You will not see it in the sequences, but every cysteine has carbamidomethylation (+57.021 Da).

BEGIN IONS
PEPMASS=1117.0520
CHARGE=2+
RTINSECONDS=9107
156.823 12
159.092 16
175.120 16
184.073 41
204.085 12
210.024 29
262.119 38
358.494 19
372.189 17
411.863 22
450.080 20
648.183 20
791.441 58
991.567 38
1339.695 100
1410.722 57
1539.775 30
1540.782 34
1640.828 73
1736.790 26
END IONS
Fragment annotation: 175.120 = y1; 791.441 = y6; 991.567 = y8; 1339.695 = y11; 1410.722 = y12; 1539.775 = y13; 1640.828 = y14; 262.119 = internal FN; 1540.782 = y13 iso1
Possible sequences: {"SMFNLTEAGYQTVLNELFR": "90%"}
Chemical formula: C100H153N25O31S; Mass error: +0.4 ppm; Backbone bonds with an ion: 7 of 18; Organism: Salmo salar; Measured neutral mass: 2232.089 Da; Order taken from the database: S1-L5, G9-Q11, T12-V13, L14-F18

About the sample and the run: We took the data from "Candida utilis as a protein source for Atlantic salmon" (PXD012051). The biological source of the sample is Salmo salar. Conditions of this sample: material: blood plasma. The protease used was trypsin. Analysis was carried out on Q Exactive.